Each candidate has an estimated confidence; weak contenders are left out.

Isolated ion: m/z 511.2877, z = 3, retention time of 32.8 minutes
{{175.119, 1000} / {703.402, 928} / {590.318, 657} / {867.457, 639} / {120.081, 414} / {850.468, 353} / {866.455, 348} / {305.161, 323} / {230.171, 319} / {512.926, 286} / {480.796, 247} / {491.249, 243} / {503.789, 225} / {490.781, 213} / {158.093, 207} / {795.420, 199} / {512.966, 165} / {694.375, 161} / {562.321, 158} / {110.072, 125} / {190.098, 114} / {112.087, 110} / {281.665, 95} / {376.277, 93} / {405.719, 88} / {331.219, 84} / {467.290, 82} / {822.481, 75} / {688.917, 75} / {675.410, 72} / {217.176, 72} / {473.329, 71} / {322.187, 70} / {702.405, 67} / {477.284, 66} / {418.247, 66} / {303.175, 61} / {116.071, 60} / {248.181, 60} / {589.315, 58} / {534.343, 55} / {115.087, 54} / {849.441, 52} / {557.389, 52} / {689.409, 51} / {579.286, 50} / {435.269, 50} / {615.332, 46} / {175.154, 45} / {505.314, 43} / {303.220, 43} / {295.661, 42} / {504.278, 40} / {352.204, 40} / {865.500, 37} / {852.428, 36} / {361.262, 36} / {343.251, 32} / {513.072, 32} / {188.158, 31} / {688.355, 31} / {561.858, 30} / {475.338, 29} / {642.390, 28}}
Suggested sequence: [+229.1629]-LERPLDFEQR
Match confidence: high
Modifications: a TMT 6/10/11-plex tag on the N-terminus; Elemental formula: C65[13C]4H111N18[15N]O20; Cleavages seen: 4 of 9; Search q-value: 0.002; Protein: Protocadherin-16 (Dchs1, D4ACX8); Order taken from the database: E2-D6, F7-E8
Fragment matches: 112.087 (Imm-R-NH3), 120.081 (Imm-F), 158.093 (y1-NH3), 175.119 (y1), 230.171 (whole tag), 303.175 (y2), 343.251 (b1), 477.284 (b6 2+), 579.286 (y4), 615.332 (b8 2+)

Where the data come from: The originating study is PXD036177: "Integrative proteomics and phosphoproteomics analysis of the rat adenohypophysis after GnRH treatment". In terms of species, the sample is from Rattus norvegicus. Digestion enzyme: trypsin. Mass spectrometer: Q Exactive HF. Fragmentation method: HCD.